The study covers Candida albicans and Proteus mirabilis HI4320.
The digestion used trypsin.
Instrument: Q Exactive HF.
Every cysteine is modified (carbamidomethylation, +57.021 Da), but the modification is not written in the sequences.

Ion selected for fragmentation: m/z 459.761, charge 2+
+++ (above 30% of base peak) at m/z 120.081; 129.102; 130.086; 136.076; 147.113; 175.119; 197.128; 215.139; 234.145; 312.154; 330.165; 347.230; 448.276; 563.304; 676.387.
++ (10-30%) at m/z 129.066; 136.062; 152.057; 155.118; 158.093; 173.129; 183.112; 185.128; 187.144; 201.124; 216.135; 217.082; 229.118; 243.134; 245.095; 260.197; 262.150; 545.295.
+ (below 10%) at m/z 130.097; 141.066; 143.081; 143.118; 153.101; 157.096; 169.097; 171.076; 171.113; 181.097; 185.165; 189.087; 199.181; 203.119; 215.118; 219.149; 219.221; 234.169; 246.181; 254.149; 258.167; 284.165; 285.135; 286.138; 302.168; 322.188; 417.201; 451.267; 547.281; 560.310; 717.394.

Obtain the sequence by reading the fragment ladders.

Precursor at m/z 459.761 and 2+, hence neutral mass 917.507 Da.

Reading from the C-terminal end, the y series starts at water plus a proton (19.018):
y1 147.113: +128.095 = K
y2 234.145: +87.032 = S
y3 347.230: +113.085 = L/I
y4 448.276: +101.046 = T
y5 563.304: +115.028 = D
y6 676.387: +113.083 = L/I
Taking the last y ion from MH+ leaves 242.13 = tentatively E + L/I, or K + N, order unknown

Together the steps give [gap 242.13]LDTLSK, with each open stretch written as its mass. L is written for L/I.

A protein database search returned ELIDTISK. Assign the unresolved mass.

- EL: calculated 242.127, observed 242.13
Its calculated mass is 917.507 Da, and the precursor gives 917.507.

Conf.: very high
Identified fragments:
m/z 129.102: y1-H2O
m/z 130.086: y1-NH3
m/z 147.113: y1
m/z 215.139: a2
m/z 216.135: y2-H2O
m/z 234.145: y2
m/z 243.134: b2
m/z 302.168: internal TIS
m/z 312.154: internal IDT-H2O
m/z 330.165: internal IDT
m/z 347.230: y3
m/z 417.201: internal DTIS
m/z 448.276: y4
m/z 545.295: y5-H2O
m/z 563.304: y5
m/z 676.387: y6